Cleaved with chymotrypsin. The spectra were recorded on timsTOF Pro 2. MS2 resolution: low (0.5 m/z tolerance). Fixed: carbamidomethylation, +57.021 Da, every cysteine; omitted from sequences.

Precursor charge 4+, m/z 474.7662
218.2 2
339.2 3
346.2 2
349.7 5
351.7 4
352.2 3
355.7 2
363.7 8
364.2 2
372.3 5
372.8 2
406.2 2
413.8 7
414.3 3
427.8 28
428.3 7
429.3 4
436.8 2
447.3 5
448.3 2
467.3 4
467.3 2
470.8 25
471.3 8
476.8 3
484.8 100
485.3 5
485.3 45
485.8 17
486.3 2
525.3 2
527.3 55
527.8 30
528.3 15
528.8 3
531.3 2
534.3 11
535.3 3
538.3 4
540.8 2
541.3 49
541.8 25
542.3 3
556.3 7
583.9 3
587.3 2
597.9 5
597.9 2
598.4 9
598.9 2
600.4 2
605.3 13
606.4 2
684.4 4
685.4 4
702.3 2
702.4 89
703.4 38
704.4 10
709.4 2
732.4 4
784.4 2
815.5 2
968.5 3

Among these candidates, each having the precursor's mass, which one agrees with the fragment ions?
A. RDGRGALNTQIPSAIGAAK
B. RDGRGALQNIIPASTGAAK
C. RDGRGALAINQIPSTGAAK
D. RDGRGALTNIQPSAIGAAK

The answer is B. Counting the matched b and y ions gives 11 for A, 18 for B, 11 for C and 12 for D.

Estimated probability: 99%
Fragment ions:
  218.2 y2
  346.2 y4
  351.7 y8^2
  363.7 b7^2
  427.8 b8^2
  447.3 y5
  467.3 b4-H2O
  484.8 b9^2
  485.3 b4
  525.3 b5-NH3
  534.3 y6
  535.3 y6+i
  541.3 b10^2
  597.9 b11^2
  605.3 y7
  606.4 y7+i
  684.4 y8-H2O
  685.4 y8-NH3
  702.4 y8
  703.4 y8+i
  709.4 b7-NH3
  784.4 y16^2
  815.5 y9
  968.5 b9